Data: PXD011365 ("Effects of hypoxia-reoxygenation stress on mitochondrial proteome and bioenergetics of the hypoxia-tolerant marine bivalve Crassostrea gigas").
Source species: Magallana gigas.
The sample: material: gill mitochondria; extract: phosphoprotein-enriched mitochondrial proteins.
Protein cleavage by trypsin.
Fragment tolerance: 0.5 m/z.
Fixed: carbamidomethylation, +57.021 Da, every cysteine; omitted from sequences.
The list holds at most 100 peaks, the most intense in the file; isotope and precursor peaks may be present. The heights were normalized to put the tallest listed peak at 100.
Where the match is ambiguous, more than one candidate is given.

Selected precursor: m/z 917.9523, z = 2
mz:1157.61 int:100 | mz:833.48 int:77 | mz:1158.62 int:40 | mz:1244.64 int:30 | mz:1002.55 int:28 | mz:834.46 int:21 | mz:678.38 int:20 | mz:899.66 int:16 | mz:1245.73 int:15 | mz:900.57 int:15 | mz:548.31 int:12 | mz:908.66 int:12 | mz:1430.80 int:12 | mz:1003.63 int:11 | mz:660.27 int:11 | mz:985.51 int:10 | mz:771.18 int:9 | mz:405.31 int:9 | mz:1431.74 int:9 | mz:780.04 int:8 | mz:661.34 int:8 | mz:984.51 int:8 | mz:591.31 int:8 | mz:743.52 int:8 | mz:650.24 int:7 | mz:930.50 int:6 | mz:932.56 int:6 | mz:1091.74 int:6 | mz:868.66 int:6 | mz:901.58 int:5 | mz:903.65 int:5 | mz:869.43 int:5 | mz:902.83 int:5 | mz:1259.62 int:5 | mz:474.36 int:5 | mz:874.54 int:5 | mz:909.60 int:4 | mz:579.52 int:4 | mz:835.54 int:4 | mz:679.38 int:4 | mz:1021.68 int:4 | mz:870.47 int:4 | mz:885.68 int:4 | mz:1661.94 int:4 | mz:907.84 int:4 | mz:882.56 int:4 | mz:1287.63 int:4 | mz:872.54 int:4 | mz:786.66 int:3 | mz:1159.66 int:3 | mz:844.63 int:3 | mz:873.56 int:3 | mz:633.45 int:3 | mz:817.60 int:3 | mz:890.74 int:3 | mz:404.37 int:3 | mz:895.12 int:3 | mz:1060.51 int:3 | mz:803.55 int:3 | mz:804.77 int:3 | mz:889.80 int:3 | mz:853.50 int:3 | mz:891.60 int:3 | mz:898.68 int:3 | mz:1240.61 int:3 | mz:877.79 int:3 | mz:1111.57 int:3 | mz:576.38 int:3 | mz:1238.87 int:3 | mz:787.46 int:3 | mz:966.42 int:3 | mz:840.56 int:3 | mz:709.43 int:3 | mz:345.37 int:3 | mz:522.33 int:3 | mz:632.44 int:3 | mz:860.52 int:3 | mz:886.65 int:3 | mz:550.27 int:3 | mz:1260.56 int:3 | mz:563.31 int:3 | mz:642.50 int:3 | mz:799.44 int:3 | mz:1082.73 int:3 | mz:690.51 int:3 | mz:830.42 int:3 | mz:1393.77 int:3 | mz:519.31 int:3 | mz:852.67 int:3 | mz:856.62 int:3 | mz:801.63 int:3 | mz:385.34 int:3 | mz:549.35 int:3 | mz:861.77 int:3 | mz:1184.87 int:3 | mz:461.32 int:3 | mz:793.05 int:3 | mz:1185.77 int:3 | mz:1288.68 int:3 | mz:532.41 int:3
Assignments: y3 at 345.37; b3 at 405.31; y4 at 474.36; a4 at 563.31; b4 at 591.31; b5-H2O at 660.27; b5 at 678.38; b5 isotope at 679.38; y13-H2O++ at 771.18; y13++ at 780.04; y7 at 833.48; y7 isotope at 834.46; parent-H2O++ at 908.66; y8 at 932.56; b8-H2O at 984.51; b8-NH3 at 985.51; b8 at 1002.55; b8 isotope at 1003.63; y9 at 1060.51; y10 at 1157.61; y10 isotope at 1158.62; y11 at 1244.64; y11 isotope at 1245.73; y12 at 1430.80; y12 isotope at 1431.74
Proposed peptide: YLQWSPQVPMMEGIR
ID confidence: 99%
PTMs: none
Elemental formula: C83H127N21O22S2
Calculated monoisotopic mass: 1833.8906 Da
Error: -0.3 ppm
Cleavages seen: 9 of 14